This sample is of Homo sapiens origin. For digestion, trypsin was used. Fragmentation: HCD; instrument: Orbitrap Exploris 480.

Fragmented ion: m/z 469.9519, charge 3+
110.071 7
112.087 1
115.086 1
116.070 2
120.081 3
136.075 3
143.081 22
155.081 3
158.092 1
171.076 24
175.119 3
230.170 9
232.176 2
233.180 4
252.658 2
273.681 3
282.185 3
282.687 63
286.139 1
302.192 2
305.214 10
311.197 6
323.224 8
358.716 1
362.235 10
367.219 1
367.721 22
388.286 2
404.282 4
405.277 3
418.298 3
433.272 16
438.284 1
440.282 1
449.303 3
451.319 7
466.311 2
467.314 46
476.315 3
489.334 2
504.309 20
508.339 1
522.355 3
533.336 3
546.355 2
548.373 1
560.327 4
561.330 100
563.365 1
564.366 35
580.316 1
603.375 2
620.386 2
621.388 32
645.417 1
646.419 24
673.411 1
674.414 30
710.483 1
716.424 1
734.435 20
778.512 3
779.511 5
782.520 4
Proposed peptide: [+304.2071]-GAAGLP[+15.9949]GP[+15.9949]K[+304.2071], 90%
PTMs: a TMTpro tag on the N-terminus, oxidation on P6, oxidation on P8 and a TMTpro tag on K9 | Formula: C50[13C]14H108N12[15N]4O18 | Calculated monoisotopic mass: 1406.8379 Da | Mass error: -2.8 ppm | Bond coverage: 8 of 8 | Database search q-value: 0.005 | Protein: Collagen alpha-1(I) chain (COL1A1, P02452) | Species: Homo sapiens | Precursor neutral mass: 1406.834 Da | Order not fixed by the main ion series: none
Peak assignments:
- int AA-CO, 115.09
- int AA, 143.08
- int P[+15.9949]G, 171.08
- y2 2+, 282.69
- intact tag, 305.21
- y3 2+, 311.20
- b1, 362.24
- y4 2+, 367.72
- a2, 405.28
- b2, 433.27
- y1, 451.32
- a3, 476.32
- b3, 504.31
- a4, 533.34
- y2-H2O, 546.36
- b4, 561.33
- y2, 564.37
- y3-H2O, 603.38
- y3, 621.39
- a5, 646.42
- b5, 674.41
- y4-H2O, 716.42
- y4, 734.44